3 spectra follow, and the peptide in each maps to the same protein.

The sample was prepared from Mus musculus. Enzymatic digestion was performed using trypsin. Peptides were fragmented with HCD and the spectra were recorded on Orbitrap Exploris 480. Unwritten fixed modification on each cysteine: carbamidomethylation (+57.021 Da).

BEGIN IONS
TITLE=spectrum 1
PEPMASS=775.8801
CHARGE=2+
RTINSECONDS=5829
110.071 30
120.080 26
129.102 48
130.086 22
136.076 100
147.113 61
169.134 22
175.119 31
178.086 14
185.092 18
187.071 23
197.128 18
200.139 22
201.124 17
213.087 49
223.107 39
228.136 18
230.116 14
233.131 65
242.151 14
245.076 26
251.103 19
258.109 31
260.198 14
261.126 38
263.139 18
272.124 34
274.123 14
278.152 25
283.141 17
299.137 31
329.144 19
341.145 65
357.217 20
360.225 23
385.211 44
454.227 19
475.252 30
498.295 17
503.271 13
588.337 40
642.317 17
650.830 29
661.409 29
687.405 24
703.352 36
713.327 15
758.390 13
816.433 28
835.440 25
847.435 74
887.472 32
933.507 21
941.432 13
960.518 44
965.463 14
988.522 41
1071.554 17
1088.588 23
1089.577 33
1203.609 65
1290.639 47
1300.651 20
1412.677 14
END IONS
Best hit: YSPDQLCVLDNVK 0.99
Explained peaks: {"129.10": "y1-H2O", "130.09": "y1-NH3", "136.08": "immonium Y", "147.11": "y1", "223.11": "a2", "251.10": "b2", "329.14": "int(DNV)", "341.15": "int(PDQ)", "360.23": "y3", "475.25": "y4", "588.34": "y5", "642.32": "y11-NH3++", "650.83": "y11++", "687.41": "y6", "713.33": "int(PDQLCV)", "847.44": "y7", "960.52": "y8", "1071.55": "y9-NH3", "1088.59": "y9", "1203.61": "y10", "1300.65": "y11"}

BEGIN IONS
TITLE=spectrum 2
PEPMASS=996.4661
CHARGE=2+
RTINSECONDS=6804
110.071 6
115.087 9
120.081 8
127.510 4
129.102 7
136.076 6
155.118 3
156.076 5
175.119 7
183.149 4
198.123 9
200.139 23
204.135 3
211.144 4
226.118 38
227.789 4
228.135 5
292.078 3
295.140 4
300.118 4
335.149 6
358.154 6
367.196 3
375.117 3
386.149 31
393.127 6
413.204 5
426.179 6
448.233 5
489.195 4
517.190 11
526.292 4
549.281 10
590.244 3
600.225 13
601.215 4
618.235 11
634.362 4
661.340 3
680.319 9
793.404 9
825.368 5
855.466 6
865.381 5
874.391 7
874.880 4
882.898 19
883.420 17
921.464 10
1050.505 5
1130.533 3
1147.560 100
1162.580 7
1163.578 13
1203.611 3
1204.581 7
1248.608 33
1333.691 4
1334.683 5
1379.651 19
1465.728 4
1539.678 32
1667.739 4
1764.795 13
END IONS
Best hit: NIPQCMTPEQLMTLCR 0.99
Explained peaks: {"175.12": "y1", "183.15": "int(IP-CO)", "198.12": "int(PQ-CO)", "200.14": "a2", "211.14": "int(IP)", "226.12": "int(PQ)", "228.14": "b2", "292.08": "int(CM)", "335.15": "y2", "375.12": "int(CMT-H2O)", "386.15": "int(PQC)", "393.13": "int(CMT)", "448.23": "y3", "517.19": "int(PQCM)", "549.28": "y4", "618.24": "int(PQCMT)", "680.32": "y5", "793.40": "y6", "825.37": "y13-H2O++", "874.39": "y14-NH3++", "882.90": "y14++", "921.46": "y7", "1050.51": "y8", "1130.53": "y9-NH3", "1147.56": "y9", "1248.61": "y10", "1379.65": "y11", "1539.68": "y12", "1667.74": "y13", "1764.80": "y14"}

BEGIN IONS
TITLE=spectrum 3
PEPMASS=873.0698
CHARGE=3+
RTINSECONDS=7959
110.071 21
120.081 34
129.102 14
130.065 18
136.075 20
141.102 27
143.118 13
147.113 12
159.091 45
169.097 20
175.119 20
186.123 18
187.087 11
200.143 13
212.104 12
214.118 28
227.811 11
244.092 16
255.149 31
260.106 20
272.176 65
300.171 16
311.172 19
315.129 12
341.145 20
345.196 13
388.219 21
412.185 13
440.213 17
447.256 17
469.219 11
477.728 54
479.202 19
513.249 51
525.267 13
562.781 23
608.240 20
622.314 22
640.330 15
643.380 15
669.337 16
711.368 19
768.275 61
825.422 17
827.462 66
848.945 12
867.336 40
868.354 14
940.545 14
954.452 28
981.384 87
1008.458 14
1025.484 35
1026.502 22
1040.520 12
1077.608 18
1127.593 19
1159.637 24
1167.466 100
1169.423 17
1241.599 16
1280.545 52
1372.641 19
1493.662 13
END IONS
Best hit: NPVESIANEAVNVLWNVCECSGR 0.90
Explained peaks: {"159.09": "immonium W", "175.12": "y1", "186.12": "int(VN-CO)", "212.10": "b2", "214.12": "int(VN)", "244.09": "int(NE)", "260.11": "int(VC)", "311.17": "b3", "315.13": "int(ANE)", "440.21": "b4", "479.20": "y4", "608.24": "y5", "622.31": "b6-H2O", "640.33": "b6", "711.37": "b7", "768.28": "y6", "867.34": "y7", "954.45": "b9", "981.38": "y8", "1008.46": "b10-NH3", "1025.48": "b10", "1167.47": "y9", "1280.55": "y10", "1493.66": "y12"}
Likely interfering peptide: WLPAGDALLQM(ox)ITIHLPSPVTAQK [z=3] - y1 147.11, b2 300.17, y4 447.26, y6 643.38, y8 827.46, y9 940.55, y10 1077.61

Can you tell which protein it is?
HEAT repeat-containing protein 3 (Heatr3, Q8BQM4).

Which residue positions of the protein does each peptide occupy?
NPVESIANEAVNVLWNVCECSGR (153-175), NIPQCMTPEQLMTLCR (529-544), YSPDQLCVLDNVK (648-660).

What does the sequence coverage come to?
Of 679 residues, they cover 52 (8%).